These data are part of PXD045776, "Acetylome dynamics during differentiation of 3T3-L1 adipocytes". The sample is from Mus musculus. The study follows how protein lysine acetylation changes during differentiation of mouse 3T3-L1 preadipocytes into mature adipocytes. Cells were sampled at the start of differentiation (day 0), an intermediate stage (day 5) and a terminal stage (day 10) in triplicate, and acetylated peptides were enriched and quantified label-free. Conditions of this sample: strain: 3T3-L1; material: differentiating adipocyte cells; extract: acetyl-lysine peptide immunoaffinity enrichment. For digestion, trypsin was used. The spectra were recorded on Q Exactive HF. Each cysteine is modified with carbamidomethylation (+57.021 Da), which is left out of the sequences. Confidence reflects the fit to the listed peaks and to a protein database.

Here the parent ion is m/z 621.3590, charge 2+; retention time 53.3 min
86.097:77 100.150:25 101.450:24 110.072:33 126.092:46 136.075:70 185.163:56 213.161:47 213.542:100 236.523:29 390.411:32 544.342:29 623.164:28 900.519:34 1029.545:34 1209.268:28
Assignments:
544.342: y(4)
900.519: y(7) +NIE
1029.545: y(8) +E
213.161: b(2) +VL
185.163: a(2)
86.097: imm(L/I)
126.092: imm(K(ac)-NH3)
Candidates:
1. VLENIELNK[Acetyl]K, probability 80%
2. VLENIELNKK[Acetyl], probability 10%
Positional isomers that this scan does not fully resolve.
Taxon: Mus musculus; Measured neutral mass: 1240.703 Da